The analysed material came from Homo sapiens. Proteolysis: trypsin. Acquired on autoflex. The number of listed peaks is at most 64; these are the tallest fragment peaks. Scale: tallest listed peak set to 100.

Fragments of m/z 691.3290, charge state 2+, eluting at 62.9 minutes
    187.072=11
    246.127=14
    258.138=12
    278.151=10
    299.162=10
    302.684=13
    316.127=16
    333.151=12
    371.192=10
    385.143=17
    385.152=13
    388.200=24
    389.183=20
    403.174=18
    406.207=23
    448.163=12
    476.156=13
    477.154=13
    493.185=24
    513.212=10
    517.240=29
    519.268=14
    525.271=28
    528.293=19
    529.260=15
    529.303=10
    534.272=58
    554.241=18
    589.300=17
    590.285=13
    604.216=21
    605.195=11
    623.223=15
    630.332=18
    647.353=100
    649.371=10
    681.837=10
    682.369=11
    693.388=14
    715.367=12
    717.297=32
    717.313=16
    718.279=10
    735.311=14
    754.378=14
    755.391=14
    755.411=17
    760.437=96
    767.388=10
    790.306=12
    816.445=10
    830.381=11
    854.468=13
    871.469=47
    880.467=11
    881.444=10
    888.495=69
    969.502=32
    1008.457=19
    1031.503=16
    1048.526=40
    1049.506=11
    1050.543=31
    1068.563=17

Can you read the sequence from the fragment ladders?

With m/z 691.3290 and charge 2+, the precursor has a neutral mass of 1380.643 Da.

Take water plus a proton (19.018) as the start and read the y series from the C-terminus:
y2 278.151: +259.133 = tentatively K + M, order unknown
y3 406.207: +128.056 = Q
y4 534.272: +128.065 = Q
y5 647.353: +113.081 = L/I
y6 760.437: +113.084 = L/I
y7 888.495: +128.058 = Q
y8 1048.526: +160.031 = C(+57.02)
Gap from the last y ion to MH+: 333.12 = tentatively M(+15.99) + W, order unknown

The b-ion series, read from the N-terminus, with a start of 1.007 (one proton):
b(n) 187.072: +186.065 = tentatively W, or A + D, or E + G, order unknown
b(n) 735.311: +548.239 = a stretch that the mass alone does not identify

Between the cleavages of b 187.072 and y 1048.526, by the precursor mass: 147.06 = F

Result: [gap 186.065]FC(+57.02)QLLQQ[gap 259.133], incomplete where a mass is shown. Any L could be I.

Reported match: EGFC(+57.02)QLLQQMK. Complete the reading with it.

- EG: calculated 186.064, observed 186.065
- MK: calculated 259.135, observed 259.133
Calculated mass 1380.653 Da; observed 1380.643 Da.

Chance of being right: 99%
Peak labels: 278.15 is y2; 406.21 is y3; 534.27 is y4; 647.35 is y5; 760.44 is y6; 888.50 is y7; 1048.53 is y8; 187.07 is b2; 735.31 is b6; 388.20 is y3-H2O; 389.18 is y3-NH3; 517.24 is y4-NH3; 630.33 is y5-NH3; 871.47 is y7-NH3; 1031.50 is y8-NH3; 316.13 is b3-H2O; 476.16 is b4-H2O; 604.22 is b5-H2O; 717.30 is b6-H2O; 718.28 is b6-NH3; 830.38 is b7-H2O; 493.19 is internal GFC(+57.02)Q